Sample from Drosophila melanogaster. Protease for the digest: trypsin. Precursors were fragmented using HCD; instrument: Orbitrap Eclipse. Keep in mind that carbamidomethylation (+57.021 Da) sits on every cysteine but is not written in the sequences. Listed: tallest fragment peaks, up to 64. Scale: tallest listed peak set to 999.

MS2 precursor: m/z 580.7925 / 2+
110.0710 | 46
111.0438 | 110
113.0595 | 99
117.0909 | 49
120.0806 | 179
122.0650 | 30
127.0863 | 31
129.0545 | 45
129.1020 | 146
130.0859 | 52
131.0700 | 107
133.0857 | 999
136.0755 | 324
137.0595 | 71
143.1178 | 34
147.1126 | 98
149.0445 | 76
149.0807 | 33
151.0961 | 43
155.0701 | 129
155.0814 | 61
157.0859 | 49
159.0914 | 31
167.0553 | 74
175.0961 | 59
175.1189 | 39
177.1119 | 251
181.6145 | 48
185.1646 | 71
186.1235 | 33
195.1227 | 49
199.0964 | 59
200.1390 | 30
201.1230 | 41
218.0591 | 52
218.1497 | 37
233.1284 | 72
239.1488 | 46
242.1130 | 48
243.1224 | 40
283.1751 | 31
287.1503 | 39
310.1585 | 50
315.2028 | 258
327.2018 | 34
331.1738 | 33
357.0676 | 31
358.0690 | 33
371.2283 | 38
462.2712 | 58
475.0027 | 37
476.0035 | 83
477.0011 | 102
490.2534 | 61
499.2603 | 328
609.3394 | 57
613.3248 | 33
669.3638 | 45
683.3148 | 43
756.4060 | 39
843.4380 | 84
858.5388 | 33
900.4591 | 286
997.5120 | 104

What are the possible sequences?
YPGSFFFPAK (confident, 99%)

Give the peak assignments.
immonium F	120.0806
y1-H2O	129.1020
y1-NH3	130.0859
immonium Y	136.0755
y1	147.1126
y2-H2O	200.1390
y2-NH3	201.1230
y2	218.1497
a2	233.1284
int PGS	242.1130
y3	315.2028
y4	462.2712
y9-H2O++	490.2534
y9++	499.2603
y5	609.3394
int PGSFFF	683.3148
y6	756.4060
y7	843.4380
y8	900.4591
y9	997.5120

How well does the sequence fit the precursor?
Against the calculated m/z of 580.7924, the error is +0.2 ppm.

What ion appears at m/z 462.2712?
Peak m/z 462.2712 -> y4: the last 4 residues (FPAK), charge 1+.

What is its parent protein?
Alpha-1,2-mannosyltransferase Alg9 (Alg9, Q9VBV8), residues 491 to 500.

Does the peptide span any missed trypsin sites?
It has none.